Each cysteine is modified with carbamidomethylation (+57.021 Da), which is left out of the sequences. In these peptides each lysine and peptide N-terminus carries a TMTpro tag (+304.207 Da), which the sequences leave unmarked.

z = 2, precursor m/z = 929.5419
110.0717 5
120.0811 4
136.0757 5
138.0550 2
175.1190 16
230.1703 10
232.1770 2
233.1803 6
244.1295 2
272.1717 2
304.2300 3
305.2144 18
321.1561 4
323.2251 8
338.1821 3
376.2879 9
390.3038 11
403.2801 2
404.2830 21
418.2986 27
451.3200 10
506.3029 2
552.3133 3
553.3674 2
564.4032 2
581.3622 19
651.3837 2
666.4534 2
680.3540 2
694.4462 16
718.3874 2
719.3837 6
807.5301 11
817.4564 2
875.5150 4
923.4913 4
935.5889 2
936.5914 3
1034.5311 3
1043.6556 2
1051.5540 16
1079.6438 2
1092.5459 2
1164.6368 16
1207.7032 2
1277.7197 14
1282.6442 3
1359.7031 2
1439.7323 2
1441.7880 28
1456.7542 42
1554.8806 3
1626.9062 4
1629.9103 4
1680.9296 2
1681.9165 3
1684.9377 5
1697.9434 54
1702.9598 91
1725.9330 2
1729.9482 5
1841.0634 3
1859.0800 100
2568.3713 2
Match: LYLIQGSQVTIYR [0.99]
Chemical formula: C80[13C]7H141N19[15N]2O23; Protein match: Hemopexin (HPX, A0A9F5J9N0); Measured neutral mass: 1857.069 Da
Fragment ions: imm(Y) 136.0757 | y1 175.1190 | intact tag 305.2144 | y2-NH3 321.1561 | y2 338.1821 | a1 390.3038 | b1 418.2986 | y4 552.3133 | a2 553.3674 | b2 581.3622 | y5 651.3837 | a3 666.4534 | b3 694.4462 | b4 807.5301 | y8 923.4913 | b5 935.5889 | y9-NH3 1034.5311 | y9 1051.5540 | b7 1079.6438 | y10 1164.6368 | b8 1207.7032 | y11 1277.7197

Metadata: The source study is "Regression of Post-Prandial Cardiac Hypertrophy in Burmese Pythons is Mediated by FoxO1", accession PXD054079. The specimen is from Python bivittatus. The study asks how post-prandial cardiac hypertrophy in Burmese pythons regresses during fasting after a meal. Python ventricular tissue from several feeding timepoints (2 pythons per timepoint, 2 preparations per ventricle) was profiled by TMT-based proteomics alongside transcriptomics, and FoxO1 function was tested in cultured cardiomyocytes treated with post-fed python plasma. Experimental condition: material: heart ventricle tissue; mixed: pooled feeding timepoints (TMT multiplex). Protease for the digest: trypsin. Note that the instrument was Q Exactive HF-X. The peak lists were processed by MaxQuant, which moves fragments of known charge to their 1+ m/z.